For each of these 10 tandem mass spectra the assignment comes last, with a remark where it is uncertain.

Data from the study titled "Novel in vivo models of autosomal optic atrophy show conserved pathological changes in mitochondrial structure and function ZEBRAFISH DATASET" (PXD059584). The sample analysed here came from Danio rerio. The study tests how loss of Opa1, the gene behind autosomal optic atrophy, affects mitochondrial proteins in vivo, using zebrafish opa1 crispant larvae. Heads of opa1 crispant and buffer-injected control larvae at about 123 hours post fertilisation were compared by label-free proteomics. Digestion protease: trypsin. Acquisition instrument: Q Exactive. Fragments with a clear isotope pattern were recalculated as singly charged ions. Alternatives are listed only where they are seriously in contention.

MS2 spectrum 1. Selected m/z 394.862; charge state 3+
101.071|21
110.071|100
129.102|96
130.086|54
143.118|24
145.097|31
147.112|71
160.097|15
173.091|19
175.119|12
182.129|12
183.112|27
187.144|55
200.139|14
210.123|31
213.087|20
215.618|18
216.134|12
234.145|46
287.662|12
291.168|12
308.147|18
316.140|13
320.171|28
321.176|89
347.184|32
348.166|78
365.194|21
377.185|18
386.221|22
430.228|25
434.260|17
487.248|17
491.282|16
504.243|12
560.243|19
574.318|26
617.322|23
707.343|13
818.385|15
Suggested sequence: no reliable match

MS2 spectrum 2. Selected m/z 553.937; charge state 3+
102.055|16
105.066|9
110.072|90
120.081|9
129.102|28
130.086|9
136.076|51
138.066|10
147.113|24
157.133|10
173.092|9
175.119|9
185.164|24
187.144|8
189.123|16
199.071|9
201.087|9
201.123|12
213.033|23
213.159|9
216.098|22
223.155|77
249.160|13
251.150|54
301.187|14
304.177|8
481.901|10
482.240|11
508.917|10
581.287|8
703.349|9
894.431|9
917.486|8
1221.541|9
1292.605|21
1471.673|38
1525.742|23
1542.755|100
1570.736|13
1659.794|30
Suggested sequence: no confident match

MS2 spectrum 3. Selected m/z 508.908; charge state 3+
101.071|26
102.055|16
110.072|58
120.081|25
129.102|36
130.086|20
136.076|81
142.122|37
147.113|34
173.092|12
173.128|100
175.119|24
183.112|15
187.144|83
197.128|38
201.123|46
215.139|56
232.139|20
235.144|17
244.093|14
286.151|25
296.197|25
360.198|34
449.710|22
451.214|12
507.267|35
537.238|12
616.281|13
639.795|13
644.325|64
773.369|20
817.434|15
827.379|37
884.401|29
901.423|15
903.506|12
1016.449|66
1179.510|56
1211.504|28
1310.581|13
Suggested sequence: no peptide assigned

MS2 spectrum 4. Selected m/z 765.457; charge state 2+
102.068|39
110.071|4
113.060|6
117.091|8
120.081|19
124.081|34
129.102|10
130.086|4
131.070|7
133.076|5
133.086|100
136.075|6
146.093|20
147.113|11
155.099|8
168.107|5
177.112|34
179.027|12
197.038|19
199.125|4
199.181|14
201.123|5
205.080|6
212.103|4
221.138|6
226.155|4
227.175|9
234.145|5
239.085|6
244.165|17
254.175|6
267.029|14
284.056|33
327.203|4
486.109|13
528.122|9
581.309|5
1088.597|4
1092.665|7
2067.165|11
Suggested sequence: no confident match

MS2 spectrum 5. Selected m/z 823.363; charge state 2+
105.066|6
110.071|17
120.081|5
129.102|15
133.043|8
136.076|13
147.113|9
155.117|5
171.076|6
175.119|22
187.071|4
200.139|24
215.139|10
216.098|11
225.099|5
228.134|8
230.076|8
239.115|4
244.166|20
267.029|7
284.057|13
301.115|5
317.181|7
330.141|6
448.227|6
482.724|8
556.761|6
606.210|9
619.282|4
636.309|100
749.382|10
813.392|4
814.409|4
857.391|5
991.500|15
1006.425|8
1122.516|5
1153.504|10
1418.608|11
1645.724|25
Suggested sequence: SQNYFTDNEADSVR (prob. 65%)
Peak annotations:
120.081  imm F
136.076  imm Y
175.119  y(1)
216.098  b(2)
330.141  b(3)
1153.504  y(10)

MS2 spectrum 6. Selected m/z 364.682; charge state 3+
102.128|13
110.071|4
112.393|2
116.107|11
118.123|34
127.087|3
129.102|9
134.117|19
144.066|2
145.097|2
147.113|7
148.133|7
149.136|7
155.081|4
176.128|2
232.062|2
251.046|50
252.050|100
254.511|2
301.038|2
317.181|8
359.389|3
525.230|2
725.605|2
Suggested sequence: none found

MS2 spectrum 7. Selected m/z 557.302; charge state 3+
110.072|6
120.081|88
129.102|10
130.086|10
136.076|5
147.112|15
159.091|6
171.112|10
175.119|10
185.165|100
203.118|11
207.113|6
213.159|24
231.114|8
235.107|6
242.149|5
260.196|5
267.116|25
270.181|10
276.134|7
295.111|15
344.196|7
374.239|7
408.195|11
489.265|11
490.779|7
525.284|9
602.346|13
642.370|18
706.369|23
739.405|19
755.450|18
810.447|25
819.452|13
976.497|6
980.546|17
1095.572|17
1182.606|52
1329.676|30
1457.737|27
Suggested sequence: no confident match

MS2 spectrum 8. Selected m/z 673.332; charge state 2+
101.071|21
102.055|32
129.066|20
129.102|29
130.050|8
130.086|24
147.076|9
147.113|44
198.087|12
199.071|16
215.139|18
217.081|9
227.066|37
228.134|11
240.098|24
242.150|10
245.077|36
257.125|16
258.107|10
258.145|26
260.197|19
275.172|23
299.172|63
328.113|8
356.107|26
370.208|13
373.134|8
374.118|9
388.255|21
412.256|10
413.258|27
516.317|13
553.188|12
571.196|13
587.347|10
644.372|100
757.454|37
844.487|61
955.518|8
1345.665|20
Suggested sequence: QEDLSSSVPQGAK (prob. 60%)
Peak annotations:
101.071  a(1)
102.055  imm E
129.102  y(1)-H2O
130.086  y(1)-NH3
147.113  y(1)
240.098  b(2)-H2O
257.125  int(QGA)
258.107  b(2)
258.145  y(3)-NH3
275.172  y(3)
356.107  b(3)-NH3
373.134  b(3)
955.518  y(10)-H2O
1345.665  precursor

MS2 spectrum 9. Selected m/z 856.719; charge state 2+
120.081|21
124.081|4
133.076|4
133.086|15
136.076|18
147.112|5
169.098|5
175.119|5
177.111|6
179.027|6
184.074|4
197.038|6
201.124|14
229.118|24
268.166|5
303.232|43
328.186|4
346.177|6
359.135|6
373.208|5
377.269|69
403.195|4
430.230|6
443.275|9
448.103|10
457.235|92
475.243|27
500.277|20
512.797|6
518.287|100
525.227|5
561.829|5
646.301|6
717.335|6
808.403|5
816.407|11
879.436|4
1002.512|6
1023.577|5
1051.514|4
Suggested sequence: no reliable match

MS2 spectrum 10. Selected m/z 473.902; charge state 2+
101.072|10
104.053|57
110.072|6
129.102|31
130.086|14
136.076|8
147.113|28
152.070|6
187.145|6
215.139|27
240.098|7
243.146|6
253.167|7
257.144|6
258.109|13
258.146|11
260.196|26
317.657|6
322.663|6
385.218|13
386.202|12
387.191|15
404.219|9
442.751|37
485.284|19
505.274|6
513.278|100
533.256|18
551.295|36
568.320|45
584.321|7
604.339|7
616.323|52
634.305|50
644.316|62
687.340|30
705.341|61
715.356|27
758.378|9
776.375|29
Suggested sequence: unassigned